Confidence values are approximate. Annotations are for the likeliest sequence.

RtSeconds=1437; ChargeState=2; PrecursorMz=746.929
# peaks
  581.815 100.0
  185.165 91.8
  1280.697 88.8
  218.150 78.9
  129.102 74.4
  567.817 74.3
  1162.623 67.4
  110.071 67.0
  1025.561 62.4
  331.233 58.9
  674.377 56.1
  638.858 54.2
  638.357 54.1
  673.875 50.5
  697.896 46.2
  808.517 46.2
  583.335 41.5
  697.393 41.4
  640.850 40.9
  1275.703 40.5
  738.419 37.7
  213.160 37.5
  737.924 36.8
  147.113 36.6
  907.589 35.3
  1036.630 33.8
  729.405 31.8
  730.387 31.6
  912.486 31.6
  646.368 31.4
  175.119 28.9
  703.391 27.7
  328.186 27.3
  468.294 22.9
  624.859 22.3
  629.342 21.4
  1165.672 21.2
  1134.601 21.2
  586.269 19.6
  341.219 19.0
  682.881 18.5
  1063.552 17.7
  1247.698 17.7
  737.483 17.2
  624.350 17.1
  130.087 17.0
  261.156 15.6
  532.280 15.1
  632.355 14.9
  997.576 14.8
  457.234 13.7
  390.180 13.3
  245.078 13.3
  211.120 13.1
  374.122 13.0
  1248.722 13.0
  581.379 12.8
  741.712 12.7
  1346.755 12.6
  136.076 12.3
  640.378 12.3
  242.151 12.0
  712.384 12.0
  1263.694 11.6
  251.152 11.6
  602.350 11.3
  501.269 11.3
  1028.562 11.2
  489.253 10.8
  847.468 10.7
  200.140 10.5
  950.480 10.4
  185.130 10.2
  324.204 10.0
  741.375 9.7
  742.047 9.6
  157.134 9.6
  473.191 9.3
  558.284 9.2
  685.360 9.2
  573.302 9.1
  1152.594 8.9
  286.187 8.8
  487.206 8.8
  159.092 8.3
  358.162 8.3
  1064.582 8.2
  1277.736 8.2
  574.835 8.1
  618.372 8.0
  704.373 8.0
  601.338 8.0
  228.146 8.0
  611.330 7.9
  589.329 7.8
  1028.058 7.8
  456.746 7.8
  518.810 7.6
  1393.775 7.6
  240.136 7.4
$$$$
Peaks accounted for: 581.82 = b10++, 185.17 = a2, 1280.70 = y11, 218.15 = y2, 129.10 = y1-H2O, 1162.62 = b10, 110.07 = imm(H), 1025.56 = b9, 331.23 = y3, 674.38 = b12++ M+1, 638.86 = b11++ M+1, 638.36 = b11++, 673.88 = b12++, 697.90 = y12++ M+1, 808.52 = y7, 583.34 = y10++, 697.39 = y12++, 640.85 = y11++, 1275.70 = b11, 738.42 = precursor-NH3++, 213.16 = b2, 737.92 = precursor-H2O++, 147.11 = y1, 907.59 = y8, 1036.63 = y9, 912.49 = b8, 328.19 = b3, 468.29 = y4, 629.34 = b11-H2O++, 1165.67 = y10, 586.27 = b5, 737.48 = y6, 130.09 = y1-NH3, 457.23 = b4, 245.08 = int(DE), 374.12 = int(DEE), 581.38 = y5, 1346.76 = b12, 251.15 = int(LH), 200.14 = y2-H2O, 185.13 = int(LA), 157.13 = int(LA-CO), 473.19 = int(DEEV), 573.30 = b10-NH3++, 487.21 = int(LDEE), 358.16 = int(LDE), 574.84 = y10-NH3++, 228.15 = int(AR), 456.75 = b8++, 518.81 = y9++, 1393.78 = y12
Interpretation: VLDEEVARLHLAK (prob. 99%)
Modified residues: none; Formula: C66H113N19O20; Calculated monoisotopic mass: 1491.8409 Da; Backbone bonds with an ion: 12 of 12; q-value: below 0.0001; Observed mass: 1491.843 Da

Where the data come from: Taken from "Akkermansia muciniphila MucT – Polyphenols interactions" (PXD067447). Species sampled: Akkermansia muciniphila ATCC BAA-835. Sample conditions: strain: MucT (ATCC BAA-835); material: cells; medium: basal medium; treatment: vehicle control; time: 12 h. Digestion of the proteins employed trypsin. Spectra were recorded on Orbitrap Exploris 480 using HCD fragmentation.